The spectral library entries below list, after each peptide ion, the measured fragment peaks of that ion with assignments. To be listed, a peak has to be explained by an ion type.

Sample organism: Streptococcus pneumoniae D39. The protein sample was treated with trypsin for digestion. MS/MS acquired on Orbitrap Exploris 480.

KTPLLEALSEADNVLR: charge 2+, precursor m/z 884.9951
183.150 | 45 (int. PL-CO); 211.145 | 48 (int. PL); 324.229 | 36 (int. PLL); 453.270 | 36 (int. PLLE); 501.316 | 54 (y4); 524.308 | 21 (int. PLLEA); 687.378 | 34 (y6); 770.418 | 43 (y14^2); 770.923 | 50 (y14^2 isotope); 816.423 | 24 (y7);
903.456 | 100 (y8); 1016.542 | 54 (y9); 1087.579 | 91 (y10); 1216.622 | 91 (y11); 1539.854 | 80 (y14); 1640.888 | 20 (y15)
Confidence: near certain, 99%